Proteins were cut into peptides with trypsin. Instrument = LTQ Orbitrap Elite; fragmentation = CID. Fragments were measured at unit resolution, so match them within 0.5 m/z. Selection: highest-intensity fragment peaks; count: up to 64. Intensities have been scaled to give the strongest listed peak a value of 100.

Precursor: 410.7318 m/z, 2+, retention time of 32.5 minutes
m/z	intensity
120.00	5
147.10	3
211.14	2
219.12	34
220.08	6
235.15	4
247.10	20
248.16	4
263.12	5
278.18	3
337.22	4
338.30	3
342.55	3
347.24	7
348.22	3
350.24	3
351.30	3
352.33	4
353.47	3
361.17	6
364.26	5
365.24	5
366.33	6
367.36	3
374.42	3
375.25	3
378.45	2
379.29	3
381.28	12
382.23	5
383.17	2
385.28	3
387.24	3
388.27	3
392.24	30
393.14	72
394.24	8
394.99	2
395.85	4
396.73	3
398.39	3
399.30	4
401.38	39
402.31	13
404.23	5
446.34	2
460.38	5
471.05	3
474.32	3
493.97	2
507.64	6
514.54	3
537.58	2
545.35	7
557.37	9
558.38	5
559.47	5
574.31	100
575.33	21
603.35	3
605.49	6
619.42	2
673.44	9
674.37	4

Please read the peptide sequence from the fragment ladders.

From precursor m/z 410.7318 and charge 2+, the neutral mass comes to 819.449 Da.

y series read C-terminus first; origin at water plus a proton (19.018):
y1 147.10: +128.08 = K/Q
y3 347.24: +200.14 = possibly A + E, or C + P, or L/I + S, or T + V (order not shown)
y4 460.38: +113.14 = L/I
y5 574.31: +113.93 = N
y6 673.44: +99.13 = V
Interval from the last y ion to the full peptide (MH+): 147.02 = F

b series, read from the N-terminus, beginning at a proton (1.007):
b2 247.10: +246.09 = possibly D + M, or F + V, or M(+15.99) + V (order not shown)
b3 361.17: +114.07 = N
b4 474.32: +113.15 = L/I
b5 545.35: +71.03 = A
Final b -> MH+ less water: 257.10 = possibly A + W, or E + K/Q, or R + T (order not shown)

Across the two ladders, b 545.35 to the complement of y 147.10: 129.01 = E

The peptide that matches is FVNIAEK, with a calculated mass of 819.449 Da. The mass differences alone cannot distinguish L from I or K from Q.

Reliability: 99%
Peak labels: [(147.10, "y1"), (347.24, "y3"), (460.38, "y4"), (574.31, "y5"), (673.44, "y6"), (247.10, "b2"), (361.17, "b3"), (474.32, "b4"), (545.35, "b5"), (557.37, "y5-NH3"), (219.12, "a2"), (401.38, "precursor-H2O²⁺"), (575.33, "y5+i")]